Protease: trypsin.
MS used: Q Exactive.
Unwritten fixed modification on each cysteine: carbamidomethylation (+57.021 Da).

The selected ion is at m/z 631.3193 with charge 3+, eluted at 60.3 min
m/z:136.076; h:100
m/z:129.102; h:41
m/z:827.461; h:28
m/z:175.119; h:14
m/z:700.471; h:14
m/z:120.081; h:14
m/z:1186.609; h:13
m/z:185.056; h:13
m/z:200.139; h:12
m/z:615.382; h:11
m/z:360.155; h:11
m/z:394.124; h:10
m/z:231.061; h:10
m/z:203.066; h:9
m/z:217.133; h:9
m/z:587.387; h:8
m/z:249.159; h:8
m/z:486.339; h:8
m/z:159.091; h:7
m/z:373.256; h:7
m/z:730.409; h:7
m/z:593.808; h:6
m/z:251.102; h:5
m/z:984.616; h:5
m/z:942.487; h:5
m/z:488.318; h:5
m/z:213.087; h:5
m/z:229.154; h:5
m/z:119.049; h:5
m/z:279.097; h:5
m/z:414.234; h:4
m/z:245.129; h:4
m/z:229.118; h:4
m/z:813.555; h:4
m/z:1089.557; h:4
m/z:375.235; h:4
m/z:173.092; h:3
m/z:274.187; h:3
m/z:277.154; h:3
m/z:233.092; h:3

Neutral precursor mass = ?
Computed: 1890.936 Da. Method: (m/z − 1.00728) × 3.

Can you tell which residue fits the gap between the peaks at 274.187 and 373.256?
The spacing comes out at 99.069. That corresponds to valine (V), residue mass 99.068.

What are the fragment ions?
imm. F: 120.08
imm. Y: 136.08
y1: 175.12
int AK: 200.14
a2: 203.07
int DP: 213.09
int PF-CO: 217.13
b2: 231.06
int PF: 245.13
int YI-CO: 249.16
int DY-CO: 251.10
y2: 274.19
int YI: 277.15
int DY: 279.10
int PFD: 360.16
y3: 373.26
b3: 394.12
y7++: 414.23
y4: 486.34
y10++: 593.81
y5: 615.38
y6: 730.41
y7: 827.46
y8: 942.49
y9: 1089.56
y10: 1186.61

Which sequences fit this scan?
1) DDYIAKPFDPDELVVR | 0.99

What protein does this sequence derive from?
Two component transcriptional regulator, LuxR family (Synpcc7942_1860, Q31M29), residues 105 to 120.

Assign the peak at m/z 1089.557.
Assignment for m/z 1089.557: y9, i.e. the last 9 residues (FDPDELVVR), charge 1+.